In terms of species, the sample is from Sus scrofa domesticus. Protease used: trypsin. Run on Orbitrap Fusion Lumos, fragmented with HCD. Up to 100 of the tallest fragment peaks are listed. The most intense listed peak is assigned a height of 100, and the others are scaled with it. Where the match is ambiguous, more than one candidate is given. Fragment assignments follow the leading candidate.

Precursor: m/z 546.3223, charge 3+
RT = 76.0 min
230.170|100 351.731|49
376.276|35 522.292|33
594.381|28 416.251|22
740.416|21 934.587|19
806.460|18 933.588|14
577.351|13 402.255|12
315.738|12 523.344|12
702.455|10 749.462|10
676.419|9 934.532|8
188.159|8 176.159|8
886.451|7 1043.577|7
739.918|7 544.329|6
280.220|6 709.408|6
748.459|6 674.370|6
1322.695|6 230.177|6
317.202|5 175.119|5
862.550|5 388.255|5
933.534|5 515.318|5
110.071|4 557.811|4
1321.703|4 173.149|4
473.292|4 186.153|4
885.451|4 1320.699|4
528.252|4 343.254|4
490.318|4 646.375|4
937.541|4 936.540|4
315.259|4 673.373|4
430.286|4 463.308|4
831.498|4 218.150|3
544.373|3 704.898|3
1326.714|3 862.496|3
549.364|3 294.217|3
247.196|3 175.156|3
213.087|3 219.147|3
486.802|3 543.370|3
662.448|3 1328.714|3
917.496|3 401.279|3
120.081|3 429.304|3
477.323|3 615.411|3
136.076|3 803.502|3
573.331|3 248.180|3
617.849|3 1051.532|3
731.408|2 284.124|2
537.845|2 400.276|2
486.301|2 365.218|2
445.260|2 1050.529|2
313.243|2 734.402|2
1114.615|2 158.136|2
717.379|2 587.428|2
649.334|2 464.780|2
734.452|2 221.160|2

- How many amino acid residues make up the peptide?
  Peptide length = 8 residues.

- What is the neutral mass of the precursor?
  1635.945 Da. Working: subtract the proton mass 1.00728 from the m/z, then multiply by 3.

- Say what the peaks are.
  376.276 is y1 +K[TMT6plex]; 523.344 is y2 +F; 594.381 is y3 +A; 709.408 is y4 +D; 806.460 is y5 +P; 1050.529 is y7 +DE; 587.428 is b1 +[TMT6plex]-K[TMT6plex]; 294.217 is b1++; 702.455 is b2 +D; 351.731 is b2++; 831.498 is b3 +E; 416.251 is b3++; 464.780 is b4++ +P; 1043.577 is b5 +D; 522.292 is b5++; 1114.615 is b6 +A; 557.811 is b6++; 577.351 is y3-NH3; 917.496 is y6-H2O; 803.502 is a3; 284.124 is int. PDA; 120.081 is immonium F; 230.170 is intact tag; 1051.532 is y7 13C

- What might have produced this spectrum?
  [TMT6plex]-K[TMT6plex]DEPDAFK[TMT6plex] - 0.99